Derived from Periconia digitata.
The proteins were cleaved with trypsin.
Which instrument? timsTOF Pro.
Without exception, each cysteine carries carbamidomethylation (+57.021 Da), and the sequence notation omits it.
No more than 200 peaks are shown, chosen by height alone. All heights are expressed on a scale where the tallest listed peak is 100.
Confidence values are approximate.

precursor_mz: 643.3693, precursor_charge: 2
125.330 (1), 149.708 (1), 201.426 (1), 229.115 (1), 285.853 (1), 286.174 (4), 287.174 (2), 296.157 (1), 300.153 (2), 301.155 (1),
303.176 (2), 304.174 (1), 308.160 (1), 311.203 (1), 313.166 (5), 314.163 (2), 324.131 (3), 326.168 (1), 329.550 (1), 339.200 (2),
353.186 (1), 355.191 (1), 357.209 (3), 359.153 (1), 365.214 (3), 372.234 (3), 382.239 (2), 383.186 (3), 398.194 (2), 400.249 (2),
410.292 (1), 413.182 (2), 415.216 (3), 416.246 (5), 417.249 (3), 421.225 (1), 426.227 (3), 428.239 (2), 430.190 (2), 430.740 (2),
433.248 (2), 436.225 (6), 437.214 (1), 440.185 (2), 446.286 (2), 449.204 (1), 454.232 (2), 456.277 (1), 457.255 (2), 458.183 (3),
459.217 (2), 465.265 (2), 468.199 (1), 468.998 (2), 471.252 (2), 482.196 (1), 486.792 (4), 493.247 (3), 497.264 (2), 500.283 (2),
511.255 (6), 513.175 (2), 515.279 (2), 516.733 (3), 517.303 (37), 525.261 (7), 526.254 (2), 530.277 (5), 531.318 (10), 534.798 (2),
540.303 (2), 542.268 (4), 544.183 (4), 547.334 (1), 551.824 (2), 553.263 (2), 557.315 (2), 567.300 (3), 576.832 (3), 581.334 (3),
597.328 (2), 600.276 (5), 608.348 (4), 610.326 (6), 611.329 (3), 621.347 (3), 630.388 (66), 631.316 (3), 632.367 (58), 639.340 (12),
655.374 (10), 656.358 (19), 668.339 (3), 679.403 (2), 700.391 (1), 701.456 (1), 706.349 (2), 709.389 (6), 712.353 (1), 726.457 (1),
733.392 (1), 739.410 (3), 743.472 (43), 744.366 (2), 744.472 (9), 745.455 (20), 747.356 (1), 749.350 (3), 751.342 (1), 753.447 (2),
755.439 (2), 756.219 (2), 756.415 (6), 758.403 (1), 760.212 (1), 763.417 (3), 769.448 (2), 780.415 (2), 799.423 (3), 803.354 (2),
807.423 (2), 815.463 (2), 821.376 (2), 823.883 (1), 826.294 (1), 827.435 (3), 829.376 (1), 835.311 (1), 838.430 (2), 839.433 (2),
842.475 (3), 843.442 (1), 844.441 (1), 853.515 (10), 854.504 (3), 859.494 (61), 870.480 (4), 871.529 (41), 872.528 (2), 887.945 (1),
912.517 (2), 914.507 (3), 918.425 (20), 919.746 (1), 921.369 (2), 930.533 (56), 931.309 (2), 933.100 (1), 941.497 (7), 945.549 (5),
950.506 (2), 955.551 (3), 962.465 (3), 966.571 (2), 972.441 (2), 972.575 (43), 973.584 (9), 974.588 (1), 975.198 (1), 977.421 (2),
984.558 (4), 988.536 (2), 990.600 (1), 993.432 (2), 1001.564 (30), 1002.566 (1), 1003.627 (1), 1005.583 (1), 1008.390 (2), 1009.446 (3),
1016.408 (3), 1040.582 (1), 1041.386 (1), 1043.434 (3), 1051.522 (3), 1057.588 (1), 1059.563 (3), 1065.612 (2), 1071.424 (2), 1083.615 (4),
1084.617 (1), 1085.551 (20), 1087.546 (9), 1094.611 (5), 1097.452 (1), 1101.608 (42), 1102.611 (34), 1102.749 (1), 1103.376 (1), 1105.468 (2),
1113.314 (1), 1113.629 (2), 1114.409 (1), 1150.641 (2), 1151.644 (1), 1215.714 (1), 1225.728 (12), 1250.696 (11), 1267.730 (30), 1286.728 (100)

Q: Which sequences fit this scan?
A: ALETQIITLQR
Confidence: 0.99

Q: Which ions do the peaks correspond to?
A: 630.388 y(5)+, 743.472 y(6)+, 972.575 y(8)+, 1101.608 y(9)+, 871.529 y(7)+, 517.303 y(4)+, 656.358 b(6)+, 853.515 y(7)-H2O+, 744.472 y(6)+ 13C, 973.584 y(8)+ 13C, 525.261 b(5)-H2O+, 1094.611 b(10)-NH3+, 486.792 y(8)++, 1083.615 y(9)-H2O+, 870.480 b(8)+, 286.174 a(3)+, 372.234 y(6)++, 415.216 b(4)+, 955.551 y(8)-NH3+, 854.504 y(7)-NH3+, 769.448 b(7)+, 872.528 y(7)+ 13C, 500.283 y(4)-NH3+, 303.176 y(2)+, 526.254 b(5)-NH3+, 296.157 b(3)-H2O+, 359.153 int ETQ, 456.277 int TQII, 1084.617 y(9)-H2O+ 13C, 974.588 y(8)+ 13C2
Apparently also in the isolation window: AITAANITSLGVR, charge 2, m/z 643.87; its peaks: 357.209 b(4)+, 531.318 y(5)+, 632.367 y(6)+, 655.374 b(7)+, 745.455 y(7)+, 756.415 b(8)+, 859.494 y(8)+, 930.533 y(9)+, 1001.564 y(10)+, 1102.611 y(11)+